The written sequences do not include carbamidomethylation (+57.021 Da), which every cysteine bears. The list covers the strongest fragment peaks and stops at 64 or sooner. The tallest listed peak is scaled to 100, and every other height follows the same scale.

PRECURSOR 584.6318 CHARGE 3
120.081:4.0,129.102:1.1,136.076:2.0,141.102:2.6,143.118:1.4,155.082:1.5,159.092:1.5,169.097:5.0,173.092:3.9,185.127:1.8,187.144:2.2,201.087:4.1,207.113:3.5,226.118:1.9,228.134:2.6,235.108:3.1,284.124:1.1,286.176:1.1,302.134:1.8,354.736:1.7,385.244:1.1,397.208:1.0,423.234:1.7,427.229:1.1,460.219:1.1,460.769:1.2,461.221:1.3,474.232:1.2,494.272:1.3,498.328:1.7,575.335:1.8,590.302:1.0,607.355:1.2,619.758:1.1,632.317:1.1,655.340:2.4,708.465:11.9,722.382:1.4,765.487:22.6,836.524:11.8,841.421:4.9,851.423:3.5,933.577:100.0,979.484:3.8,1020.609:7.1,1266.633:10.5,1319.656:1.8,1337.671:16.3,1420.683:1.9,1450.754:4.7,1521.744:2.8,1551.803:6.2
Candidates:
* AETLASSLQEDLAHTR(+10), 99%
Mass error: +0.6 ppm
Protein match: Cytospin-A (SPECC1L, Q69YQ0)
Protein positions: 619-634
Observed mass: 1750.874 Da
Stretches of unproven order: A1-E2, S7-L8
Fragment annotation:
- 173.092: a2
- 185.127: y1
- 201.087: b2
- 284.124: b3-H2O
- 286.176: y2
- 302.134: b3
- 397.208: b4-H2O
- 423.234: y3
- 494.272: y4
- 590.302: y10²⁺
- 607.355: y5
- 722.382: y6
- 851.423: y7
- 979.484: y8
- 1266.633: y11
- 1319.656: y12-H2O
- 1337.671: y12
- 1450.754: y13
- 1551.803: y14

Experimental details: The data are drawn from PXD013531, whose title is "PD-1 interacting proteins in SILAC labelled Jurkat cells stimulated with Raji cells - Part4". The sample under study is from Homo sapiens. Conditions of this sample: strain: Jurkat T cells with heavy-labelled Raji B cells; material: PD-1-OST affinity-purified complexes from cell lysate; extract: Strep-Tactin affinity purification. The protease here was trypsin. The instrument used was Orbitrap Fusion Lumos. Peaks come from MaxQuant's processed lists, in which most multiply charged fragments are given as 1+.